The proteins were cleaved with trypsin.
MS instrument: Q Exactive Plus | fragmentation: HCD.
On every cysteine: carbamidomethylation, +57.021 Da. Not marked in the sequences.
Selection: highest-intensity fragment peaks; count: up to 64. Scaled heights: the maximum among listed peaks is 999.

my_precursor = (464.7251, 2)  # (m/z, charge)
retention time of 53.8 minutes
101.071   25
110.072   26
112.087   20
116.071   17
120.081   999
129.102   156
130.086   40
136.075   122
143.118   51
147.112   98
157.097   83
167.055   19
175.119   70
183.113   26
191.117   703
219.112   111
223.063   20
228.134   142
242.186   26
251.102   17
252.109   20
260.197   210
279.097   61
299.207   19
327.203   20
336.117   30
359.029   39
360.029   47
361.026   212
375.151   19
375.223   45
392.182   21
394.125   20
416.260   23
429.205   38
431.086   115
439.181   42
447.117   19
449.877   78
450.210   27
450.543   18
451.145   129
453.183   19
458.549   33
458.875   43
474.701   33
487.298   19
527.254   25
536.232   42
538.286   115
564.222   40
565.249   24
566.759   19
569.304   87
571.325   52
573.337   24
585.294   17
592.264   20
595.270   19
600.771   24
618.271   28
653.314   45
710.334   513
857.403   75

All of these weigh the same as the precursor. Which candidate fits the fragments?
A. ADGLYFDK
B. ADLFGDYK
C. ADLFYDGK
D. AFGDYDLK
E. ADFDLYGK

D, sequence AFGDYDLK.

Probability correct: 99%
Assigned peaks: imm F = 120.08, y1-H2O+ = 129.10, y1-NH3+ = 130.09, imm Y = 136.08, y1+ = 147.11, a2+ = 191.12, b2+ = 219.11, y2-H2O+ = 242.19, int. DY-CO = 251.10, y2+ = 260.20, int. DY = 279.10, int. GDY = 336.12, y3+ = 375.22, int. YDL = 392.18, int. DYD = 394.13, y7++ = 429.21, int. GDYD = 451.15, y4+ = 538.29, y5+ = 653.31, y6+ = 710.33, y7+ = 857.40